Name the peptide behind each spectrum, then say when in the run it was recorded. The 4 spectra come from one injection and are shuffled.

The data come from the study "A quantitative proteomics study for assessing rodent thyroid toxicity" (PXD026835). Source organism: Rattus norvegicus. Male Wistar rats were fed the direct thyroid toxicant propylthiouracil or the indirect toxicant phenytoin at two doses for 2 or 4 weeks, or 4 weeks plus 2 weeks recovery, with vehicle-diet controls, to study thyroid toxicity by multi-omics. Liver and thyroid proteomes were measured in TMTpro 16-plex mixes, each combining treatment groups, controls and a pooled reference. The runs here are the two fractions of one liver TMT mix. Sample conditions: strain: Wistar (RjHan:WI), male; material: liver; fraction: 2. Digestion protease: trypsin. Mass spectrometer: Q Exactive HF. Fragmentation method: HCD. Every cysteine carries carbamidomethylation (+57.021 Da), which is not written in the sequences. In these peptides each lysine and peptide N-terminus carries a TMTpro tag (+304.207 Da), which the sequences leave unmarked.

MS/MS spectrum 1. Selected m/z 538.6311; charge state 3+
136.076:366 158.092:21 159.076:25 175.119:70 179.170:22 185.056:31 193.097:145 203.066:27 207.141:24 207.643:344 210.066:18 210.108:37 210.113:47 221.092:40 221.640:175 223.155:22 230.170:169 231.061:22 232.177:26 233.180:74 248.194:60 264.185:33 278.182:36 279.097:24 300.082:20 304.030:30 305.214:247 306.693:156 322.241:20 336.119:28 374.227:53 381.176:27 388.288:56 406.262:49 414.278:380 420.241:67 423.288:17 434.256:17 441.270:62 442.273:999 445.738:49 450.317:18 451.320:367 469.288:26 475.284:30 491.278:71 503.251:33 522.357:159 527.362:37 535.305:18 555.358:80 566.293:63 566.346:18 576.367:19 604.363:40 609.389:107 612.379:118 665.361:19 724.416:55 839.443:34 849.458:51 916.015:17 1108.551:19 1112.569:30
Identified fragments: 136.076 (Y immonium), 159.076 (int(SA)), 185.056 (int(DS-H2O)), 193.097 (int(GY-CO)), 203.066 (int(DS)), 221.092 (int(GY)), 221.640 (b1++), 231.061 (int(DD)), 278.182 (b2++), 279.097 (int(YD)), 305.214 (intact tag), 306.693 (b3++), 336.119 (int(GYD)), 414.278 (a1+), 442.273 (b1+), 445.738 (b5++), 451.320 (y1+), 503.251 (b6++), 522.357 (y2+), 527.362 (a2+), 555.358 (b2+), 609.389 (y3+), 612.379 (b3+), 724.416 (y4+), 839.443 (y5+)
ID: HIGYDDSAK
Chance of being right: 99%
Other candidates: none
Recorded at 42.0 min

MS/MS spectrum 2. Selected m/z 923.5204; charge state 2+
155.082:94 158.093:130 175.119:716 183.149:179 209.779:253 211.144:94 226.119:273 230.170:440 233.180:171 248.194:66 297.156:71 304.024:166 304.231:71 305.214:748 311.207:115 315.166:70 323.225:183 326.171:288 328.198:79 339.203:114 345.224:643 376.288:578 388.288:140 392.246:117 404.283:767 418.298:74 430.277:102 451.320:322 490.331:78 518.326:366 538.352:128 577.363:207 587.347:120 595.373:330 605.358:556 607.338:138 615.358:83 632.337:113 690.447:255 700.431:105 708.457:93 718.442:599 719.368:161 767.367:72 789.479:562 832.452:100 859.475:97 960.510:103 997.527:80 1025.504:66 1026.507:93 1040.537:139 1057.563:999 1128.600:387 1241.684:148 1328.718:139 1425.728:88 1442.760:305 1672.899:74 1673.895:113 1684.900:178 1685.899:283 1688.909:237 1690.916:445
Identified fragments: 155.082 (int(PG)), 158.093 (y1-NH3+), 175.119 (y1+), 226.119 (int(APG)), 297.156 (int(APGA)), 305.214 (intact tag), 315.166 (int(NSL)), 328.198 (y3-NH3+), 339.203 (int(LAPG)), 345.224 (y3+), 376.288 (a1+), 404.283 (b1+), 490.331 (a2+), 518.326 (b2+), 577.363 (a3+), 587.347 (b3-H2O+), 605.358 (b3+), 632.337 (y6+), 690.447 (a4+), 700.431 (b4-H2O+), 718.442 (b4+), 719.368 (y7+), 789.479 (b5+), 832.452 (y8+), 960.510 (y10+), 1040.537 (y11-NH3+), 1057.563 (y11+), 1128.600 (y12+), 1241.684 (y13+), 1328.718 (y14+), 1425.728 (y15-NH3+), 1442.760 (y15+)
ID: VNSLAPGAISGTEGLR
Chance of being right: 99%
Other candidates: none
Recorded at 73.1 min

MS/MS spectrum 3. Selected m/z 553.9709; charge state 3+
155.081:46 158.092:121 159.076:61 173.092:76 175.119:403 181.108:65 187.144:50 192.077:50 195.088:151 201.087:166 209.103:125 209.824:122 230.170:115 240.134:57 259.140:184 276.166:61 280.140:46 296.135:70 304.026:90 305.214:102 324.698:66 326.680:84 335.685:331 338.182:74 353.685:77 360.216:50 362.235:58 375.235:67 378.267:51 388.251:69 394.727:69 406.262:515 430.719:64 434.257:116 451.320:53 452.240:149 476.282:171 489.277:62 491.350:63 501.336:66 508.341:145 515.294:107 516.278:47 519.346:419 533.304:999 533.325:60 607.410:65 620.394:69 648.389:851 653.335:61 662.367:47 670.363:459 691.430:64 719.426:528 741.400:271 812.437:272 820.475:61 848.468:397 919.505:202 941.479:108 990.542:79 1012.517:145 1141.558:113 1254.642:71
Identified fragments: 158.092 (y1-NH3+), 159.076 (int(GT)), 173.092 (int(EA-CO)), 175.119 (y1+), 181.108 (int(AH-CO)), 195.088 (int(HG)), 201.087 (int(EA)), 209.103 (int(AH)), 259.140 (y2-NH3+), 276.166 (y2+), 280.140 (int(AAH)), 296.135 (int(HGT)), 305.214 (intact tag), 326.680 (y6-H2O++), 335.685 (y6++), 375.235 (y3+), 378.267 (a1+), 406.262 (b1+), 476.282 (y4+), 491.350 (a2+), 501.336 (b2-H2O+), 515.294 (y5-H2O+), 516.278 (y5-NH3+), 519.346 (b2+), 533.304 (y5+), 620.394 (a3+), 648.389 (b3+), 653.335 (y6-NH3+), 670.363 (y6+), 691.430 (a4+), 719.426 (b4+), 741.400 (y7+), 812.437 (y8+), 820.475 (a5+), 848.468 (b5+), 919.505 (b6+), 941.479 (y9+), 990.542 (b7+), 1012.517 (y10+), 1141.558 (y11+), 1254.642 (y12+)
ID: TIEAEAAHGTVTR
Chance of being right: 99%
Other candidates: none
Recorded at 38.4 min

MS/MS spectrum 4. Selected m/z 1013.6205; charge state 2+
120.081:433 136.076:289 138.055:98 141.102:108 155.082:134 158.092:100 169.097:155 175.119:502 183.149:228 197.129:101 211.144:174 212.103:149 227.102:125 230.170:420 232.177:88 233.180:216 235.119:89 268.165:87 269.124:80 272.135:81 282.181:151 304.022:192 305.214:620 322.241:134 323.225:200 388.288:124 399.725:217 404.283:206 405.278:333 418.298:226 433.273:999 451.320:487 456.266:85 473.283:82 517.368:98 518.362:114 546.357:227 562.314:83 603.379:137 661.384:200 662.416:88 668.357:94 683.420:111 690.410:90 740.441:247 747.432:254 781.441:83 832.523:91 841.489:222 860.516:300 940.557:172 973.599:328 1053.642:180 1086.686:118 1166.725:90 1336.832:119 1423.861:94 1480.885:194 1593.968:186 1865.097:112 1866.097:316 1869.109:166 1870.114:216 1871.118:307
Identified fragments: 155.082 (int(GP)), 158.092 (y1-NH3+), 175.119 (y1+), 183.149 (int(PL-CO)), 211.144 (int(PL)), 268.165 (int(GPL)), 272.135 (y2-NH3+), 282.181 (int(PLA)), 305.214 (intact tag), 405.278 (a1+), 433.273 (b1+), 473.283 (y4+), 518.362 (a2+), 546.357 (b2+), 603.379 (b3+), 662.416 (a4+), 683.420 (y6+), 690.410 (b4+), 740.441 (y7+), 747.432 (b5+), 832.523 (a6+), 841.489 (y8+), 860.516 (b6+), 940.557 (y9+), 973.599 (b7+), 1053.642 (y10+), 1086.686 (b8+), 1166.725 (y11+), 1336.832 (y13+), 1423.861 (y14+), 1480.885 (y15+), 1593.968 (y16+)
ID: QLGSGLLLVTGPLALNR
Chance of being right: 99%
Other candidates: none
Recorded at 108.3 min